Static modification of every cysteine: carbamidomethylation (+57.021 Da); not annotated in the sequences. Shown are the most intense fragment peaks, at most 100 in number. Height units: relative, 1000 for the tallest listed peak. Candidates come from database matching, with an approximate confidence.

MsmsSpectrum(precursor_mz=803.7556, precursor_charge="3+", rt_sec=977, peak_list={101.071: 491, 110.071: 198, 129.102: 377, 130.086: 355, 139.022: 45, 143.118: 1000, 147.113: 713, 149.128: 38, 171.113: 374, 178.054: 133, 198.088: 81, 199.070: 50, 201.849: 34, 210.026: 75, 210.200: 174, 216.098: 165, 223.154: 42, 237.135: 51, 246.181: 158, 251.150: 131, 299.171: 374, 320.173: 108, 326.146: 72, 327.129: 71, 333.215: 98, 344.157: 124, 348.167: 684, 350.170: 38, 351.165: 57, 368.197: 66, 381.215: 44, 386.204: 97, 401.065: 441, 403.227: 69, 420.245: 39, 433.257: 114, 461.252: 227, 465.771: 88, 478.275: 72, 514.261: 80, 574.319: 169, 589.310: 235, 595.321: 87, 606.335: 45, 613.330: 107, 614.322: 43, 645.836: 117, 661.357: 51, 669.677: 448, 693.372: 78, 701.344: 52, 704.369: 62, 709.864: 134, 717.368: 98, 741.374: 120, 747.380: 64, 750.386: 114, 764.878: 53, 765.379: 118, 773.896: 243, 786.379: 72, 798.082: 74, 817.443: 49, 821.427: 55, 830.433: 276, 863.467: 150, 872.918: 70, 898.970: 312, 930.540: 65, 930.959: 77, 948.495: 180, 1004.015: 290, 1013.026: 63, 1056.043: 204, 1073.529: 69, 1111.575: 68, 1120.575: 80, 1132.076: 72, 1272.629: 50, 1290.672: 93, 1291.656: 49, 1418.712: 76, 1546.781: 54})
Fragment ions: 143.118 (a2), 147.113 (y1), 101.071 (immonium Q), 129.102 (y1-H2O), 171.113 (b2), 299.171 (b3), 130.086 (y1-NH3), 898.970 (y17^2+), 1004.015 (y19-NH3^2+), 830.433 (y16^2+), 773.896 (y15^2+), 1056.043 (y20^2+), 110.071 (immonium H), 948.495 (y18^2+), 574.319 (y6), 216.098 (int QS), 246.181 (y2), 863.467 (b8), 709.864 (y14^2+), 251.150 (int HL), 344.157 (int QSQ), 765.379 (y15-NH3^2+), 645.836 (y13^2+), 750.386 (b7), 613.330 (b6), 333.215 (y3), 386.204 (b4), 1290.672 (y13), 465.771 (y9^2+), 595.321 (b6-H2O), 198.088 (int QS-H2O), 514.261 (b5), 1418.712 (y14), 798.082 (precursor-NH3^3+), 1132.076 (b22^2+), 478.275 (int QVHL), 326.146 (int QSQ-H2O), 1073.529 (b21-H2O^2+), 1111.575 (y21-NH3^2+), 368.197 (b4-H2O), 930.540 (y9), 704.369 (y20^3+), 821.427 (y16-H2O^2+), 1546.781 (y15), 764.878 (y15-H2O^2+), 701.344 (y14-NH3^2+), 661.357 (y7), 237.135 (int VH), 817.443 (y8), 223.154 (int HL-CO), 420.245 (y4)
Shortlist:
1. GIQSQVHLQQSGSELRSPGSSVK (prob. 99%)
Modifications: none; Molecular formula: C100H169N33O36; Calculated mass: 2408.2408 Da; Bond coverage: 17 of 22; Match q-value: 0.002; Source protein: Immunoglobulin heavy variable V15-2 (Ighv15-2, A0A0A6YX72); Location: 16-38; Neutral mass: 2408.245 Da; Termini: one end was not made by the enzyme; Residues whose order the peaks leave open: G1-I2, S11-E14, P18-G19

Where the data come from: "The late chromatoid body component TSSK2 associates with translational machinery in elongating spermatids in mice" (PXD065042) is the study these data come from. The sample analysed here came from Mus musculus. Experimental condition: strain: C57BL/6; material: testis lysate; treatment: anti-TSSK2 immunoprecipitation; extract: co-immunoprecipitation on Protein G beads. Digestion: trypsin. Run on Q Exactive HF, fragmented with HCD.